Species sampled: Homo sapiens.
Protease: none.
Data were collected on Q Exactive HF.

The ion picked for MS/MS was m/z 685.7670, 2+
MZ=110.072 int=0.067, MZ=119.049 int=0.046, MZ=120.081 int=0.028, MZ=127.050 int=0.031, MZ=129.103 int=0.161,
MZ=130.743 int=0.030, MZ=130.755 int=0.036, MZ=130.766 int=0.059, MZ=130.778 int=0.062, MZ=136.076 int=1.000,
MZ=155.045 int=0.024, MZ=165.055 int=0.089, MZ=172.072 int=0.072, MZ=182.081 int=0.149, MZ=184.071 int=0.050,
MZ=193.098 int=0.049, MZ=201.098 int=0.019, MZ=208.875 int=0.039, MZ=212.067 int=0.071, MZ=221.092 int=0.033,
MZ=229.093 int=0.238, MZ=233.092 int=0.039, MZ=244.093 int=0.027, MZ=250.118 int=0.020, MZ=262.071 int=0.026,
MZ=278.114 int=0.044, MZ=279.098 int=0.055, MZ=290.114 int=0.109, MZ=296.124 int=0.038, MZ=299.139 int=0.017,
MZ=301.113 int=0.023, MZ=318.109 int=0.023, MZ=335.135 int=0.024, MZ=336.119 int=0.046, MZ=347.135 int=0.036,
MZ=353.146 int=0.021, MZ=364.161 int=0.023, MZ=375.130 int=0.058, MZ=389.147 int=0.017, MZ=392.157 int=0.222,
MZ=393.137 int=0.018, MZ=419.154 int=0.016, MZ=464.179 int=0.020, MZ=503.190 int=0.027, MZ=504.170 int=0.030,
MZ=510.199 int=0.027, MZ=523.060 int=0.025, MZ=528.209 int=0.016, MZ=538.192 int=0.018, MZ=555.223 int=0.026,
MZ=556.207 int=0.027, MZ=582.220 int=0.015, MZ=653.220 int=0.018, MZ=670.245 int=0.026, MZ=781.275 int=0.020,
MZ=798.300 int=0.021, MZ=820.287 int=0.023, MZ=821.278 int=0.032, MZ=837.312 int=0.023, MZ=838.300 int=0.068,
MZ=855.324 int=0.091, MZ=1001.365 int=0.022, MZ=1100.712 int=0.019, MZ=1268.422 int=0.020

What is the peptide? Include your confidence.
NNYYDQGYGNY
Estimated confidence: firm, 99%
Other contenders: none

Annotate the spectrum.
imm Y = 136.076; b2 = 229.093; b3 = 392.157; y1 = 182.081; b7 = 855.324; GN internal = 172.072; b2-NH3 = 212.067; b7-NH3 = 838.300; b3-NH3 = 375.130; y2-NH3 = 279.098; GY-CO internal = 193.098; y3-NH3 = 336.119; y2-H2O = 278.114; y2 = 296.124; GY internal = 221.092; y5-NH3 = 556.207; DQ internal = 244.093; b4 = 555.223; b5 = 670.245; y3-H2O = 335.135; a3 = 364.161; DQG internal = 301.113; b7-H2O = 837.312; b8-NH3 = 1001.365; y3 = 353.146; b6 = 798.300; YDQG internal = 464.179; b6-NH3 = 781.275; a2 = 201.098; b4-NH3 = 538.192; b5-NH3 = 653.220

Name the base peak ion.
Peak m/z 136.076 -> imm Y: the immonium ion of tyrosine.

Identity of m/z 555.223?
m/z 555.223 = b4; the first 4 residues (NNYY), charge 1+.

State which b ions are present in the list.
b2, b3, b4, b5, b6 and b7.